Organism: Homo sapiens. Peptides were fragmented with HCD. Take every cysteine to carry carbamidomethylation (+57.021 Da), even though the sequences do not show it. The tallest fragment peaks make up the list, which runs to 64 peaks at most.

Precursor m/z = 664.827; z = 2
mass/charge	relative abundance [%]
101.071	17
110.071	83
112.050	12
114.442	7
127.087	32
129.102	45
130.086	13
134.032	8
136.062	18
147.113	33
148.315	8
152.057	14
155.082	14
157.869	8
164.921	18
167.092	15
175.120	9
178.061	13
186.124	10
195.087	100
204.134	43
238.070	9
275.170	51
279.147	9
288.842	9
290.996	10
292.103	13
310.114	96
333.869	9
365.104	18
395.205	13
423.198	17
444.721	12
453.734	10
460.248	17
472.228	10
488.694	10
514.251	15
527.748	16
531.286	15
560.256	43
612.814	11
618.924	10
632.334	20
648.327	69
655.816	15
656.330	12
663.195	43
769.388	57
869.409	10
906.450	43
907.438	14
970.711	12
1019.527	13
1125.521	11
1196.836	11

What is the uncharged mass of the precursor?
The expression (m/z − 1.00728) × 2 evaluates to 1327.639 Da.

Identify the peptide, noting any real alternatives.
GHDIHHTAGQAGK (near certain, 99%)

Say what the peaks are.
195.087 -> b2 | 310.114 -> b3 | 110.071 -> Imm-H | 769.388 -> y8 | 275.170 -> y3 | 129.102 -> y1-H2O | 906.450 -> y9 | 204.134 -> y2 | 560.256 -> b5 | 147.113 -> y1 | 632.334 -> y7 | 460.248 -> y5 | 101.071 -> Imm-Q | 423.198 -> b4 | 527.748 -> b10²⁺ | 655.816 -> prec-H2O²⁺ | 531.286 -> y6 | 167.092 -> a2 | 1019.527 -> y10 | 395.205 -> a4 | 130.086 -> y1-NH3 | 292.103 -> b3-H2O | 444.721 -> y9-H2O²⁺ | 1125.521 -> b11 | 869.409 -> b8 | 453.734 -> y9²⁺ | 186.124 -> y2-H2O

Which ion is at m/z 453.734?
Identity of m/z 453.734: y9²⁺ - the last 9 residues (HHTAGQAGK), charge 2+.

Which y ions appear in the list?
y1, y2, y3, y5, y6, y7, y8, y9 and y10.

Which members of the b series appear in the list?
b2, b3, b4, b5, b8, b10 and b11.

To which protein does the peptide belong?
Suprabasin (SBSN, Q6UWP8), residues 423 to 435.